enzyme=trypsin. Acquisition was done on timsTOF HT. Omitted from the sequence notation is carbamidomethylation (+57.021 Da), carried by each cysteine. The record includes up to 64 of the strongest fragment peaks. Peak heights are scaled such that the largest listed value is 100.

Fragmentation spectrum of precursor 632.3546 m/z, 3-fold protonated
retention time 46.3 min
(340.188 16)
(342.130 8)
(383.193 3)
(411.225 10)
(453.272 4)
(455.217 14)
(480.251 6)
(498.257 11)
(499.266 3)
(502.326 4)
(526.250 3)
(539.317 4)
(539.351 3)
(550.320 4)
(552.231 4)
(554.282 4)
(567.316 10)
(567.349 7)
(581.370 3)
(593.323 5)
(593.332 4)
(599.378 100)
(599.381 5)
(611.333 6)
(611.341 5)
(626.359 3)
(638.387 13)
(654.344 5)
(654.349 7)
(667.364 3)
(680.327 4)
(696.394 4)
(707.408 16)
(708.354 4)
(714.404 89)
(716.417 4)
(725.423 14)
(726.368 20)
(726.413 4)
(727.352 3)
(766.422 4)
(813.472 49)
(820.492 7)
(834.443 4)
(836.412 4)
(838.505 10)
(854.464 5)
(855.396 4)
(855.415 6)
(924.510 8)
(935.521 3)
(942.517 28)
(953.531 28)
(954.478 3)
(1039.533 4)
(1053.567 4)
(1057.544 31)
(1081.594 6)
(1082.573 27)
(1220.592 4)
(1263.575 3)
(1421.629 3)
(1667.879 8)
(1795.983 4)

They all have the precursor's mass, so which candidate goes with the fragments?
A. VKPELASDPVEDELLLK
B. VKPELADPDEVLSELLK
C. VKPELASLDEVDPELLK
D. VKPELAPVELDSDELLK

C - VKPELASLDEVDPELLK. A count of matched b and y ions gives 6 for A, 6 for B, 15 for C and 6 for D.

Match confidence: confident
Interpreted peaks: 340.188 internal PEL; 342.130 internal DPE; 411.225 internal PELA; 453.272 internal PELL; 455.217 internal DPEL; 498.257 internal PELAS; 502.326 y4; 550.320 b5-NH3; 567.349 b5; 581.370 y5-H2O; 599.378 y5; 611.341 internal PELASL; 638.387 b6; 696.394 y6-H2O; 707.408 b7-H2O; 714.404 y6; 725.423 b7; 813.472 y7; 820.492 b8-H2O; 834.443 y15^2; 838.505 b8; 924.510 y8-H2O; 935.521 b9-H2O; 942.517 y8; 953.531 b9; 1039.533 y9-H2O; 1057.544 y9; 1082.573 b10; 1667.879 y15; 1795.983 y16